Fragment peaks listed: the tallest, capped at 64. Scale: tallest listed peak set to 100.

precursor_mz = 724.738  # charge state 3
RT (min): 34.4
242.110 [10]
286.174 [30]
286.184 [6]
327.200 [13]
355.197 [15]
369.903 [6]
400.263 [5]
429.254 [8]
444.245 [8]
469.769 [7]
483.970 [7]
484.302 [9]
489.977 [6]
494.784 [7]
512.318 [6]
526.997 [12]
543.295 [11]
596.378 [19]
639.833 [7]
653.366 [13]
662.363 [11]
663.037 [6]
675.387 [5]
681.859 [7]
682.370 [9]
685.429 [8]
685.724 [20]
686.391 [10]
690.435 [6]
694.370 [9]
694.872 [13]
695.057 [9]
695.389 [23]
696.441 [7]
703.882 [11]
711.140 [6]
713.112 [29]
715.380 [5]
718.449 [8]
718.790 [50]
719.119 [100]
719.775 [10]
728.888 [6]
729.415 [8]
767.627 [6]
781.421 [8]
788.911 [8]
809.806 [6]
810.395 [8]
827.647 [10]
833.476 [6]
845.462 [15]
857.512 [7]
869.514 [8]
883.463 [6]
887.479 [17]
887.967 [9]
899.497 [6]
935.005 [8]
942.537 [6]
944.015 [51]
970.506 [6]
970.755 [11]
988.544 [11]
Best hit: SGPLKISSVSEVMKDSKLPVA (confidence 99%)
Monoisotopic mass: 2171.1872 Da
Matched intensity: 33%
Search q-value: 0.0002
From protein: MICOS complex subunit Mic60 (Immt, Q8CAQ8)
Protein's organism: Mus musculus
Order not shown by the fragments: S1-P3, S7-V9, S10-E11, D15-K17, P19-A21
Peak identities: 944.015 is b18^2+; 286.174 is y3; 596.378 is b6; 887.479 is b17^2+; 845.462 is y16^2+; 355.197 is b4; 327.200 is a4; 543.295 is b11^2+; 988.544 is y9; 242.110 is b3; 729.415 is y7; 788.911 is y15^2+; 869.514 is b9; 444.245 is internal DSKL; 935.005 is b18-H2O^2+; 429.254 is y8^2+; 494.784 is y9^2+; 469.769 is b10-H2O^2+; 857.512 is y8

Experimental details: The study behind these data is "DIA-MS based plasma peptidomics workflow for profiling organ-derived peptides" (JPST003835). This sample is of Mus musculus origin. These peptides were analyzed without prior protease digestion. Instrument: timsTOF HT.